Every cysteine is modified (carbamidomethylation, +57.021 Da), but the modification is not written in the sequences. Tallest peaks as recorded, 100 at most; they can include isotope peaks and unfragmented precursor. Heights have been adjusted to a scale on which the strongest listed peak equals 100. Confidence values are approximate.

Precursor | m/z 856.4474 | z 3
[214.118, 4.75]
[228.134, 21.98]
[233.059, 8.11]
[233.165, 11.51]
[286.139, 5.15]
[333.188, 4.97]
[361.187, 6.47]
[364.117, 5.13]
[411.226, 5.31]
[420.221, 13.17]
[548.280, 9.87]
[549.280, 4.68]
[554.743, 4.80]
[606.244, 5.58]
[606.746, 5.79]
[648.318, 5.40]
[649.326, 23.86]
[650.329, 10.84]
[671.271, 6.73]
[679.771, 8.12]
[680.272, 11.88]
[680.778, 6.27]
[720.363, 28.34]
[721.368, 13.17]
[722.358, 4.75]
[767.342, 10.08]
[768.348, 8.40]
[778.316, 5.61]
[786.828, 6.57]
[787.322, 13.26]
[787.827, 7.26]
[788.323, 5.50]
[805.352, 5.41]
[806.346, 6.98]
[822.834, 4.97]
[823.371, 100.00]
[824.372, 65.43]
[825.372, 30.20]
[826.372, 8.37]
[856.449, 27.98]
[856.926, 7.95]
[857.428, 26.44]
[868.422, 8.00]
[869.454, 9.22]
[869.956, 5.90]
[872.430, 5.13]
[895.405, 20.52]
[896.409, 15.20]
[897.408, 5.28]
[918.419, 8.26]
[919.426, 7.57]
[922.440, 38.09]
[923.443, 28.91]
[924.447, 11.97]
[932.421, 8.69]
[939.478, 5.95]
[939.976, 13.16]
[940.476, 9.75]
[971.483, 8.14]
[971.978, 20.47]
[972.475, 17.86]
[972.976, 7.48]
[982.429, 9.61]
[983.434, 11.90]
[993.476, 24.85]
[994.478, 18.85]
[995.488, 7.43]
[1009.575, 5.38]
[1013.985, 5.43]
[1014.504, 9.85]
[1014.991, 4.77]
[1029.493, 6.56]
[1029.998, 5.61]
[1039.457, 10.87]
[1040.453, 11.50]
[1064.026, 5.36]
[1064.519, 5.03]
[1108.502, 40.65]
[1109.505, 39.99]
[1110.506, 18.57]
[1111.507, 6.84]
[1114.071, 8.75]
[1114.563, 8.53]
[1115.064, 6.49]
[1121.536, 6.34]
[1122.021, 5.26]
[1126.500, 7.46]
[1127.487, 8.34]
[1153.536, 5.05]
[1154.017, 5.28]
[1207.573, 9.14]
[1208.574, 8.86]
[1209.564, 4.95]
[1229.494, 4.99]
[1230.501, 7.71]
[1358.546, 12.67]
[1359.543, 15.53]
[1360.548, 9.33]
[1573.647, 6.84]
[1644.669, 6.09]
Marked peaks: none made
Peptide call: none found
Neutral mass: 2566.320 Da

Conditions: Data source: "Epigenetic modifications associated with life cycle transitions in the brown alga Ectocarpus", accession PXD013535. The sample comes from Ectocarpus siliculosus. Sample conditions: strain: Ec32; material: histones from isolated nuclei; extract: acid-extracted histones, SDS-PAGE gel band, protease digest. Digested with trypsin. Acquired on Q Exactive HF-X with HCD.